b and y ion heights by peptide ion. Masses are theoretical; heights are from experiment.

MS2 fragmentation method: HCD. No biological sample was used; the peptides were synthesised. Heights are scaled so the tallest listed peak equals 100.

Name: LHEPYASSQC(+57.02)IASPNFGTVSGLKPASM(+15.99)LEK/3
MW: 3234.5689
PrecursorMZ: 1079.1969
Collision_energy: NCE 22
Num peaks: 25
147.1128 6 y1
251.1503 49 b2
380.1928 100 b3
640.3090 7 b5
711.3461 13 b6
791.3968 22 y7
798.3781 7 b7
885.4101 7 b8
896.4691 25 y17^2
919.4918 8 y8
939.9851 17 y18^2
975.5037 17 y19^2
1013.4687 7 b9
1032.0457 8 y20^2
1112.0610 14 y21^2
1159.0496 7 b22^2
1176.0903 8 y22^2
1176.6293 12 y11
1219.6063 8 y23^2
1263.1223 15 y24^2
1298.6409 10 y25^2
1357.6205 7 b12
1428.6990 83 y27^2
1444.6526 8 b13
1493.2202 30 y28^2

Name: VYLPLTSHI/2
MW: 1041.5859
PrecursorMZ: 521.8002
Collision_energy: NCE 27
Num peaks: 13
132.1019 3 y1
263.1390 80 b2
269.1608 6 y2
334.1923 24 y6^2
356.1928 4 y3
376.2231 9 b3
390.7343 12 y7^2
457.2405 8 y4
473.2758 1 b4
570.3246 5 y5
667.3774 100 y6
780.4614 35 y7
943.5247 7 y8

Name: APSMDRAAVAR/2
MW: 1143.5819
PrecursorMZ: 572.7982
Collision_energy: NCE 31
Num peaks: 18
169.0972 21 b2
175.1190 97 y1
246.1561 8 y2
256.1292 15 b3
322.2036 100 y6^2
379.7170 5 y7^2
400.6896 4 b8^2
416.2616 7 y4
445.2373 5 y8^2
450.2238 6 b9^2
487.2987 26 y5
488.7533 5 y9^2
502.1966 8 b5
537.2797 25 y10^2
729.3348 6 b7
800.3719 5 b8
899.4404 39 b9
970.4775 61 b10

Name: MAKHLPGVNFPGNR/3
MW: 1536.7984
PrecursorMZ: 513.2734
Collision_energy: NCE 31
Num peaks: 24
175.1190 15 y1
203.0849 3 b2
222.1217 21 y4^2
295.6559 3 y5^2
346.1833 10 y3
368.2021 6 b7^2
417.7364 7 b8^2
443.2361 100 y4
468.2387 2 b4
474.7578 16 b9^2
479.2487 11 y9^2
548.2921 8 b10^2
581.3228 20 b5
590.3045 22 y5
625.3292 1 b12^2
703.8862 4 y13^2
704.3475 37 y6
735.3970 3 b7
803.4158 1 y7
834.4655 7 b8
860.4373 5 y8
948.5084 6 b9
957.4901 8 y9
1095.5768 1 b10

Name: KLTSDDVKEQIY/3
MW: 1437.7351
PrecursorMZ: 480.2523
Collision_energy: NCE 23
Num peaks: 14
182.0812 100 y1
242.1863 3 b2
295.1652 4 y2
343.2340 4 b3
423.2238 1 y3
430.2660 2 b4
508.7666 4 b9^2
545.2930 5 b5
572.7958 68 b10^2
629.3379 95 b11^2
660.3199 14 b6
680.3614 6 y5
759.3883 34 b7
887.4833 5 b8